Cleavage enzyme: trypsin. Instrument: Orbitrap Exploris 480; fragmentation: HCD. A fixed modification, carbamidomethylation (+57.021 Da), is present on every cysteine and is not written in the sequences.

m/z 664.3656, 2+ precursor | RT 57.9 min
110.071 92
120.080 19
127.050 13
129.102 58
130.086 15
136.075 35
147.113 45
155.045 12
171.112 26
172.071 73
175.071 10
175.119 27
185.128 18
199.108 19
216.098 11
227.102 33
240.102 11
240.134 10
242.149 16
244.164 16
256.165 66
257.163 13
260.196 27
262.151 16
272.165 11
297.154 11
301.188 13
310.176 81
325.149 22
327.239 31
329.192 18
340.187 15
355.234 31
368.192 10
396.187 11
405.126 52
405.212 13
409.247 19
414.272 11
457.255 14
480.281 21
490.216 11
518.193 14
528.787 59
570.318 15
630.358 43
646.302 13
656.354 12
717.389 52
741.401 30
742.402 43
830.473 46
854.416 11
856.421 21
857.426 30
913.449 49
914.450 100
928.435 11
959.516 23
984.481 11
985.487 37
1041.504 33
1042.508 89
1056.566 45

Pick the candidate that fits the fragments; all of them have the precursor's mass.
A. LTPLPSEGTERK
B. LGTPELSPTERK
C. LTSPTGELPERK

Candidate B, LGTPELSPTERK. How many b and y ions match? 1 for A, 8 for B and 1 for C.

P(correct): 99%
Peak labels:
| m/z | ion |
|---|---|
| 129.102 | y1-H2O |
| 130.086 | y1-NH3 |
| 147.113 | y1 |
| 171.112 | b2 |
| 244.164 | a3 |
| 340.187 | int PEL |
| 528.787 | y9²⁺ |
| 630.358 | y5 |
| 717.389 | y6 |
| 830.473 | y7 |
| 959.516 | y8 |
| 1056.566 | y9 |
Probably co-isolated: GGGLGQGVQGDAGPR, charge 2, m/z 663.33; its peaks: b3 172.071, y1 175.119, y3 329.192, y9 856.421, y10 984.481, y11 1041.504